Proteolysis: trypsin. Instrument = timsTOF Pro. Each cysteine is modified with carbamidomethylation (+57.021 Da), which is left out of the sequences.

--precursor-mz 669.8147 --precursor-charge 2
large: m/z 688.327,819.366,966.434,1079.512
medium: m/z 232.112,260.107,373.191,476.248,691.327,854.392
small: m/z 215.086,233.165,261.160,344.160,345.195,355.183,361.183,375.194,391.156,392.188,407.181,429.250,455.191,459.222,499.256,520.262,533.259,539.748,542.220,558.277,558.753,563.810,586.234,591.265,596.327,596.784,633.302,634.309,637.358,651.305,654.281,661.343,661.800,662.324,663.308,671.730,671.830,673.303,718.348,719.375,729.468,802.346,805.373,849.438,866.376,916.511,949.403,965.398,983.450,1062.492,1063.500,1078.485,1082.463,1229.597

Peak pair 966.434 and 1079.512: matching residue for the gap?
The gap amounts to 113.078; the matching residue is leucine or isoleucine (L/I) at residue mass 113.084.

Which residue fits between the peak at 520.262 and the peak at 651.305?
The match is methionine (M): gap 131.043, residue mass 131.040.

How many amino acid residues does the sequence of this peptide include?
11 residues in total.

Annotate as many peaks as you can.
476.248 is y4; 591.265 is y5 +D; 688.327 is y6 +P; 819.366 is y7 +M; 966.434 is y8 +F; 1079.512 is y9 +I; 260.107 is b2 +CV; 373.191 is b3 +I; 520.262 is b4 +F; 651.305 is b5 +M; 459.222 is y4-NH3; 802.346 is y7-NH3; 949.403 is y8-NH3; 1062.492 is y9-NH3; 355.183 is b3-H2O; 232.112 is a2; 345.195 is a3; 233.165 is IF-CO internal; 261.160 is IF internal; 455.191 is PDNQ internal; 542.220 is PDNQS internal; 1063.500 is y9-NH3 M+1

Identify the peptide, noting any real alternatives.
{"CVIFMPDNQSK": "99%"}